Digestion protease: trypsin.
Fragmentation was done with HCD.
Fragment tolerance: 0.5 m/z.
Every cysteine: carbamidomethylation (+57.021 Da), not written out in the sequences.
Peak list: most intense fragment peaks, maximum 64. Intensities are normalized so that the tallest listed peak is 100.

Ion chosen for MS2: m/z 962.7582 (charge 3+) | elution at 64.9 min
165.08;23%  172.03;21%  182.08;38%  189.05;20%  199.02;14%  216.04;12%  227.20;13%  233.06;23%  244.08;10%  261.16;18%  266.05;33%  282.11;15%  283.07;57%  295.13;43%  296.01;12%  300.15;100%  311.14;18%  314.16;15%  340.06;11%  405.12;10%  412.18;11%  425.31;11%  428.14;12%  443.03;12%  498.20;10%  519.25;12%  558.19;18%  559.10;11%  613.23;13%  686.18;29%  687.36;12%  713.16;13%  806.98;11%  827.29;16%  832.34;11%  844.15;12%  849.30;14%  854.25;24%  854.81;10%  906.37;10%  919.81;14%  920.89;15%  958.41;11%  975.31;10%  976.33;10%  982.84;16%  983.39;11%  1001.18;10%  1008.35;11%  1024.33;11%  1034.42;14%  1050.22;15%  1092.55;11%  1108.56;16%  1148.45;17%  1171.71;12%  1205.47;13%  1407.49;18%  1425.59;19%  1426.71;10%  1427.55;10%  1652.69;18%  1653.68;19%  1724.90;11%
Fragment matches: 172.03: b2; 182.08: y1; 282.11: b3-H2O; 283.07: b3-NH3; 295.13: y2; 300.15: b3; 498.20: a5; 613.23: b6; 1148.45: b10; 1205.47: b11; 1407.49: b13
Likeliest peptide: NGQPESEDKYGTTTSQLDADGSYFLY, 0.90
Precursor error: +0.4 ppm
Explained intensity: 31%
Bonds covered: 8 of 25
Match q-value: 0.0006
Precursor neutral mass: 2885.253 Da
Specificity: one end was not made by the enzyme
Order not fixed by the main ion series: N1-G2, P4-S6, E7-Y10, T14-F24